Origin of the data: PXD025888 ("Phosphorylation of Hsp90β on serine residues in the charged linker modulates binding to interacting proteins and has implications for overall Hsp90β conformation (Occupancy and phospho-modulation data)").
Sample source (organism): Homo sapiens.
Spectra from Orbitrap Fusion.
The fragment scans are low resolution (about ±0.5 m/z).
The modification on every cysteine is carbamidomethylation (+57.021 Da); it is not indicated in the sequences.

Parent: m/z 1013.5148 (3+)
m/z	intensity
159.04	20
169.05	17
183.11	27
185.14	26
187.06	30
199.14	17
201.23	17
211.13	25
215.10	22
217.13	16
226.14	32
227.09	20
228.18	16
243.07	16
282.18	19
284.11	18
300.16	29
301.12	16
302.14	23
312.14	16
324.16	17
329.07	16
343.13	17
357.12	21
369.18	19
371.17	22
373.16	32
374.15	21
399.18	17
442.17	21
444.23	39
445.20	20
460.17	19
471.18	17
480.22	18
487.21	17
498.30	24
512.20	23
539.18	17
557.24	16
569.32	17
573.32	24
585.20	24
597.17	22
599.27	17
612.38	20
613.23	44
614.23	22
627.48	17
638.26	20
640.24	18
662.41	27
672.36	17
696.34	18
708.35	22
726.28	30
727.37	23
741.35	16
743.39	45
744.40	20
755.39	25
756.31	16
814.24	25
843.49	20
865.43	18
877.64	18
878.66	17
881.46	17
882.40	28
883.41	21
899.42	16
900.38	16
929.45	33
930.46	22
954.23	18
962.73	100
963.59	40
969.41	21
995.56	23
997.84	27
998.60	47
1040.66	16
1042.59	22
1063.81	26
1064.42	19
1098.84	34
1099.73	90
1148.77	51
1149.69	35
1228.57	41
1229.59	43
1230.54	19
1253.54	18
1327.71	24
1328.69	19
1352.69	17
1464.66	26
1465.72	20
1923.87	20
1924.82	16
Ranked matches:
* GELTDNLVAMAPAAGYHVWLWAVEAFAK[Label:13C(6)15N(2)] - 0.99
PTMs: a heavy SILAC label on K28; Molecular formula: C136[13C]6H208N32[15N]2O38S; Error: -0.8 ppm; Share of listed intensity explained: 37%; Bonds covered: 17 of 27; Protein match: Gem-associated protein 5 (GEMIN5, Q8TEQ6); Position in protein: 943-970; Species: Homo sapiens; Order not shown by the fragments: G1-E2, T4-V8, P12-Y16, A27-K28
Peak labels: {"159.04": "imm W", "169.05": "b2-H2O", "187.06": "b2", "226.14": "y2", "282.18": "b3-H2O", "300.16": "b3", "373.16": "y3", "444.23": "y4", "573.32": "y5", "613.23": "b6-NH3", "614.23": "b6-NH3 M+1", "672.36": "y6", "726.28": "b7-NH3 or y7-NH3", "743.39": "y7", "744.40": "y7 M+1", "929.45": "y8", "930.46": "y8 M+1", "962.73": "y17++", "997.84": "y18++", "1042.59": "y9", "1063.81": "y19++", "1098.84": "y20++", "1148.77": "y21++ or b21++", "1228.57": "y10", "1327.71": "y11", "1328.69": "y11 M+1", "1464.66": "y12", "1465.72": "y12 M+1", "1923.87": "y17", "1924.82": "y17 M+1"}